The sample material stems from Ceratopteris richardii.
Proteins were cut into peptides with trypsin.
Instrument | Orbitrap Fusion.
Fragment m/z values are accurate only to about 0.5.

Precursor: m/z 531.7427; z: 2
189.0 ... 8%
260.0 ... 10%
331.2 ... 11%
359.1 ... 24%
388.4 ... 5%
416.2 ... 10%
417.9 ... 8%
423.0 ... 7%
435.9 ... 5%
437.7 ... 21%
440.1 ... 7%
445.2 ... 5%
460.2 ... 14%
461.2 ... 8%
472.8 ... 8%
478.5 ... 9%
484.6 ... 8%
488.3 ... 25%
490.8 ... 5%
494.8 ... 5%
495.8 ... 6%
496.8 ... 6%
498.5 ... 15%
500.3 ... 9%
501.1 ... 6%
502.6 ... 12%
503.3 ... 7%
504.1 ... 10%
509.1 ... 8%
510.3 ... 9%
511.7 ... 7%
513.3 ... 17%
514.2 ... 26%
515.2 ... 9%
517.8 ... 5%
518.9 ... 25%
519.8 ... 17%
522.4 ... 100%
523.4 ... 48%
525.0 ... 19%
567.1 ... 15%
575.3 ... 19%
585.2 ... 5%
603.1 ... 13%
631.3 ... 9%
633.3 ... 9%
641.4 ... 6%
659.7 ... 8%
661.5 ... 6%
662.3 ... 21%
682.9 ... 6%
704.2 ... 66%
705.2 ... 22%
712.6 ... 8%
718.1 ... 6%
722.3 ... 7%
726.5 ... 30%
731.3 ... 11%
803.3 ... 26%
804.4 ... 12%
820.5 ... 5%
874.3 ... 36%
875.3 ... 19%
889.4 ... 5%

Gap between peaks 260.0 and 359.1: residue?
Observed 99.1, residue mass 99.1, matched to valine (V).

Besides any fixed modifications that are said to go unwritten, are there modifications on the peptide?
None.

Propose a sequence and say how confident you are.
GMAVEDPSEK [99%]

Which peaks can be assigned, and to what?
b2 189.0, b3 260.0, a4 331.2, b4 359.1, y8²⁺ 437.7, y4 460.2, b5 488.3, y9²⁺ 503.3, prec-H2O²⁺ 522.4, y5 575.3, b6-H2O 585.2, b6 603.1, y6 704.2, y6+i 705.2, y7 803.3, y7+i 804.4, y8 874.3, y8+i 875.3

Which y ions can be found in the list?
y4, y5, y6, y7, y8 and y9.

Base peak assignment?
m/z 522.4 is identified as prec-H2O²⁺, representing the whole peptide after loss of water.

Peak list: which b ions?
b2, b3, b4, b5 and b6.

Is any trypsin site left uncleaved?
No site was missed.